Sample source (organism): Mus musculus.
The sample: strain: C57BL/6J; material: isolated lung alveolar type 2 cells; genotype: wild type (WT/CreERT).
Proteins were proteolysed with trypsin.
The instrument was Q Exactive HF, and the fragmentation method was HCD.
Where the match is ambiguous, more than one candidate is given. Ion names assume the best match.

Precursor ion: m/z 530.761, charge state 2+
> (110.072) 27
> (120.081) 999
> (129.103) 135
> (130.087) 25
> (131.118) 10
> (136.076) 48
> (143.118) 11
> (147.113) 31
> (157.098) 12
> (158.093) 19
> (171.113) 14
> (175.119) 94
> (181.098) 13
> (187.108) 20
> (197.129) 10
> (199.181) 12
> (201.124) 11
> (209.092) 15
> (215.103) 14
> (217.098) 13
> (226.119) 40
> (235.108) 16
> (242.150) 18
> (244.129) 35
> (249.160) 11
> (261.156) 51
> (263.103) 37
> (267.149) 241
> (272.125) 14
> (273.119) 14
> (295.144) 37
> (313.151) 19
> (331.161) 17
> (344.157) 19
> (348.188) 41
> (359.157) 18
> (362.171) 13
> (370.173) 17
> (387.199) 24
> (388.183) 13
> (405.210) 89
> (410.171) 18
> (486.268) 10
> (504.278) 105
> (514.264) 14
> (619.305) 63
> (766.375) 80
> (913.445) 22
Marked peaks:
y(1) +K 147.113
y(2) +N 261.156
y(3) +S 348.188
y(4) +G 405.210
y(5) +V 504.278
y(6) +D 619.305
y(7) +F 766.375
y(8) +F 913.445
b(2) +FF 295.144
y(1)-H2O 129.103
y(1)-NH3 130.087
y(2)-NH3 244.129
y(3)-NH3 331.161
y(4)-H2O 387.199
y(4)-NH3 388.183
y(5)-H2O 486.268
a(2) 267.149
internal VG 157.098
internal DV-CO 187.108
internal DV 215.103
internal FD-CO 235.108
internal FD 263.103
internal DVG 272.125
internal DVGS 359.157
internal FDV 362.171
internal FFD 410.171
F immonium 120.081
Best candidate: FFFDVGSNK
How sure: 0.99
PTMs: none; Elemental formula: C51H69N11O14; Cleavages seen: 8 of 8; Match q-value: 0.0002; Protein match: Transcriptional activator protein Pur-alpha (Pura, P42669)